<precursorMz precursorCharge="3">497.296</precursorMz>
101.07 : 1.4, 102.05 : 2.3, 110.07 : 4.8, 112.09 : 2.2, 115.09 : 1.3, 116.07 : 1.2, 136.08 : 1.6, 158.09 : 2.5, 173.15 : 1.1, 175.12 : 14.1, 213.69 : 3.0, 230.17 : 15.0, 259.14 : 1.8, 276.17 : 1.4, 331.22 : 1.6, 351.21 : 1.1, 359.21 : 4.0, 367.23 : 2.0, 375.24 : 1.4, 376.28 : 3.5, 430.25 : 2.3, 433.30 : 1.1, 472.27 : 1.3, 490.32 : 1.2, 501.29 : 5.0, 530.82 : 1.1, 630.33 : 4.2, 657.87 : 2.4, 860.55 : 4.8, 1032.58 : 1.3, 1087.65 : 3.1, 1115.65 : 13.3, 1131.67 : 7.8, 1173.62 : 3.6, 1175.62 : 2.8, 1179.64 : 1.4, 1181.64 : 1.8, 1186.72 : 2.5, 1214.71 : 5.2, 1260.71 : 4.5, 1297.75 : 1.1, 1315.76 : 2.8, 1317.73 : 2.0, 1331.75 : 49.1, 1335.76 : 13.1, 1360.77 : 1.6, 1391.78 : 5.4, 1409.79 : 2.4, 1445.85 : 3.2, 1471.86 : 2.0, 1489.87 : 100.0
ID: [TMT6plex]-EAAEQK[TMT6plex]VTR 99%
Elemental formula: C58[13C]8H114N16[15N]2O20
Backbone bonds with an ion: 7 of 8
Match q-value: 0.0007
Source protein: Early endosome antigen 1 (EEA1, Q15075)
Residues: 187-195
Precursor neutral mass: 1488.866 Da
Stretches of unproven order: Q5-K6
Peak annotations: y1 = 175.12 | y2 = 276.17 | y3 = 375.24 | y5 = 860.55 | y7^2 = 530.82 | y8 = 1131.67 | b1 = 359.21 | b2 = 430.25 | b3 = 501.29 | b4 = 630.33 | b6 = 1115.65 | b7 = 1214.71 | b8 = 1315.76 | y1-NH3 = 158.09 | y2-NH3 = 259.14 | b8-H2O = 1297.75 | a1 = 331.22 | a6 = 1087.65 | a7 = 1186.72 | precursor = 1489.87 | imm(Q) = 101.07 | imm(E) = 102.05 | imm(R-NH3) = 112.09 | cleaved tag = 230.17

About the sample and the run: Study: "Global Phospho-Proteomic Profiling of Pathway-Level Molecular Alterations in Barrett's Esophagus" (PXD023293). The sample was sourced from Homo sapiens. Sample conditions: material: esophageal biopsy; multiplexed: Barrett's esophagus, paired adjacent normal and non-Barrett's control biopsies. Digest: trypsin. The mass spectrometer was Q Exactive HF-X. Processing: isotope clusters collapsed and converted to charge 1; other peaks left as measured.